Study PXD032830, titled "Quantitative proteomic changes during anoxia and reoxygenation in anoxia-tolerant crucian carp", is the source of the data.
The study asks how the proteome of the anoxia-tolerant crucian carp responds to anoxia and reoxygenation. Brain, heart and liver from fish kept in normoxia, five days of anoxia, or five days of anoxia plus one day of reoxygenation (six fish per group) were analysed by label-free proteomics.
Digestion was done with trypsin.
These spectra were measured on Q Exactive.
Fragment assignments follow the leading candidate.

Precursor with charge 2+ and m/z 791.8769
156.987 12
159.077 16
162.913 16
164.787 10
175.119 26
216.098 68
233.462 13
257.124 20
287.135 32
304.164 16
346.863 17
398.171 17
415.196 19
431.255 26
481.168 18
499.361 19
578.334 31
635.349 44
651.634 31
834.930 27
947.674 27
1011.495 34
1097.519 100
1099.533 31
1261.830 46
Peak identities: 159.077 = b2, 216.098 = b3, 257.124 = GAQ internal, 287.135 = b4, 398.171 = b5-NH3, 415.196 = b5, 431.255 = y4, 578.334 = y5, 635.349 = y6, 1097.519 = y12
Possible peptides:
- TGGAQASGGSSSGFGNLK (confidence 0.90)
Precursor error: +0.6 ppm | Bonds covered: 8 of 17 | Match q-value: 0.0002